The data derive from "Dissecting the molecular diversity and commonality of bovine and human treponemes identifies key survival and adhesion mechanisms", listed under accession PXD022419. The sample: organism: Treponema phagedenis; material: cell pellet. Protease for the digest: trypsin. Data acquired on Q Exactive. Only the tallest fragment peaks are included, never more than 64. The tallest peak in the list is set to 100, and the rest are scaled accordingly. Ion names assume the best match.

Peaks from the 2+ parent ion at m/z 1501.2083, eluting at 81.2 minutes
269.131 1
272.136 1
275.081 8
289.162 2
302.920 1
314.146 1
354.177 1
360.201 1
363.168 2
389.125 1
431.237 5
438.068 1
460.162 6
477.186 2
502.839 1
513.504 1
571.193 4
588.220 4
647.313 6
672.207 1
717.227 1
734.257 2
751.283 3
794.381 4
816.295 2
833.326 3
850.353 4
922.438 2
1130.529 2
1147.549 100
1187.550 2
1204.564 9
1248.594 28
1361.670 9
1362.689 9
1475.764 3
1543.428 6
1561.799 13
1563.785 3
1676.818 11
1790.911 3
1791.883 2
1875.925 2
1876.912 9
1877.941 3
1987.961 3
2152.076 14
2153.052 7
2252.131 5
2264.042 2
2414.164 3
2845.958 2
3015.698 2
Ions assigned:
289.162  y2 +NR
360.201  y3 +A
431.237  y4 +A
647.313  y6 +SE
794.381  y7 +F
922.438  y8 +Q
1147.549  y10 +PQ
1248.594  y11 +T
1361.670  y12 +L
1561.799  y14 +SL
1676.818  y15 +D
2152.076  y19
275.081  b2 +NC[Carbamidomethyl]
389.125  b3 +N
460.162  b4 +A
588.220  b5 +Q
751.283  b6 +Y
850.353  b7 +V
272.136  y2-17
1130.529  y10-17
1987.961  y18-17
571.193  b5-17
734.257  b6-17
833.326  b7-17
314.146  int. NAQ
354.177  int. PQQ
363.168  int. AQY
Best hit: NC[Carbamidomethyl]NAQYVFQSLDSLLTPQQFSEAANR (secure)
Formula: C129H197N37O44S | Calculated mass: 3000.4036 Da | Mass error: -0.5 ppm | Precursor neutral mass: 3000.402 Da